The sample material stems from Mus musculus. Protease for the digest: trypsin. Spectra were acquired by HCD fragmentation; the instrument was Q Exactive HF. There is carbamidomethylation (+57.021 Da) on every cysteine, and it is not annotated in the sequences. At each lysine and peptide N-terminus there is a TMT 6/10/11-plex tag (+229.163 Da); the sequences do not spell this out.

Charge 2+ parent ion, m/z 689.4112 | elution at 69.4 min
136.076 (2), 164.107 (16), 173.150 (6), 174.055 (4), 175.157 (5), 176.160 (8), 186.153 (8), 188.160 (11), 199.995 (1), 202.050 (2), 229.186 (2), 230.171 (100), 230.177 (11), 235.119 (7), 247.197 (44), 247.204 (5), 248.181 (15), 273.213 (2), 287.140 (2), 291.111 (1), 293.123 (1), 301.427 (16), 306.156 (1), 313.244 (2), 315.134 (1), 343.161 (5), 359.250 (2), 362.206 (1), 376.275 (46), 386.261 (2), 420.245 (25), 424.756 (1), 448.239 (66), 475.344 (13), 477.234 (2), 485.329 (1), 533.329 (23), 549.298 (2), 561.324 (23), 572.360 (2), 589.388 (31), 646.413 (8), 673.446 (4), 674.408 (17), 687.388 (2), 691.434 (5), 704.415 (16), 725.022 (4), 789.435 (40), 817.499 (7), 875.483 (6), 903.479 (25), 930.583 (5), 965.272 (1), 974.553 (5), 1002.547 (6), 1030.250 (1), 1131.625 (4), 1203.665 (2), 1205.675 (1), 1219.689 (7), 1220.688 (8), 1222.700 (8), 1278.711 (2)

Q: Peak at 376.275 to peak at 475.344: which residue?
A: Peak-to-peak difference 99.069; matches valine (V), residue mass 99.068.

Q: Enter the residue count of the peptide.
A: The peptide has 7 residues.

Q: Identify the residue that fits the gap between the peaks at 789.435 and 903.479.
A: The distance between the peaks is 114.044, which fits the residue mass of asparagine (N), 114.043.

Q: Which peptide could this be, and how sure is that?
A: W(+31.99)LLDNVK, 0.90

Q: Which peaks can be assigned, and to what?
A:
ion	m/z
whole tag	230.171
b1	448.239
y1	376.275
b4	789.435
y3	589.388
b5	903.479
a1	420.245
a2	533.329
b2	561.324
b3	674.408
y4	704.415
y2	475.344
a3	646.413
y5	817.499
b6	1002.547
a5	875.483
y6	930.583
internal LDN	343.161
a6	974.553
y3-NH3	572.360
y1-NH3	359.250
y4-NH3	687.388

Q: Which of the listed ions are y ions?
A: y1, y2, y3, y4, y5 and y6.